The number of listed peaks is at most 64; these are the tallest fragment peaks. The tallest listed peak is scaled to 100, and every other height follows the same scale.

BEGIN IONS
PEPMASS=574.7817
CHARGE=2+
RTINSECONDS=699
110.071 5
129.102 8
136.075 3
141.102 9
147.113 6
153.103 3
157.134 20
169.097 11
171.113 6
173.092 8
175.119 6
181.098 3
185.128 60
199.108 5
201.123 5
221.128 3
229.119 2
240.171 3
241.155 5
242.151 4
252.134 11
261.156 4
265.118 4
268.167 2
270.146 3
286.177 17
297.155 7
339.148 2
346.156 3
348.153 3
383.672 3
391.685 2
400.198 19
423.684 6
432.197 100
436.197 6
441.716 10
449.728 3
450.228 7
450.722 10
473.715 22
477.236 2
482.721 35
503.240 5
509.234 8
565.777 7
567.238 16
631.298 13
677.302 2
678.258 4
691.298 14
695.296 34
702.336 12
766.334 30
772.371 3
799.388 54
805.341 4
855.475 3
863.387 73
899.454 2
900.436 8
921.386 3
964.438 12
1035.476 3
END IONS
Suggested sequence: LATPAQMNM(+15.99)R
Confidence: 0.95
Mods: oxidation on M9
Formula: C46H81N15O15S2
Theoretical neutral mass: 1147.5478 Da
Residues the ladder does not order: N8-M9
Assignments:
* 432.197 = y7++
* 863.387 = y7+
* 185.128 = b2+
* 799.388 = y7-CH4SO+
* 482.721 = y8++
* 695.296 = y5+
* 766.334 = y6+
* 473.715 = y8-H2O++
* 157.134 = a2+
* 400.198 = y7-CH4SO++
* 286.177 = b3+
* 567.238 = y4+
* 631.298 = y5-CH4SO+
* 702.336 = y6-CH4SO+
* 964.438 = y8+
* 169.097 = PA internal
* 252.134 = ATP-H2O internal
* 450.722 = y8-CH4SO++
* 141.102 = PA-CO internal
* 900.436 = y8-CH4SO+
* 509.234 = y9-H2O++
* 173.092 = AT internal
* 297.155 = PAQ internal
* 565.777 = p-H2O++
* 436.197 = y3+
* 175.119 = y1+
* 171.113 = TP-CO internal
* 423.684 = y7-NH3++
* 199.108 = TP internal
* 503.240 = y4-CH4SO+
* 1035.476 = y9+
* 181.098 = TP-H2O internal
* 270.146 = ATP internal
* 348.153 = y5++
* 383.672 = y6++
* 268.167 = b3-H2O+

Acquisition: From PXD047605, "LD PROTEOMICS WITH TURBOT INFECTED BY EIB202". Material from Scophthalmus maximus was analysed. Turbot were injected intraperitoneally with PBS, live Edwardsiella piscicida EIB202, or inactivated EIB202 to test how immune stimulation changes the liver lipid droplet proteome. Liver lipid droplets were isolated 48 hours after injection and analysed by label-free quantitative proteomics. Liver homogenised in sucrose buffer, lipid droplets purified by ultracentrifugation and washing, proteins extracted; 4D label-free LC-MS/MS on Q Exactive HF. Recorded for this sample: material: liver lipid droplets; time: 48 hours post-injection; treatment: PBS injection (control). Proteolysis: trypsin. The spectra come from Q Exactive HF, and fragmentation was by HCD.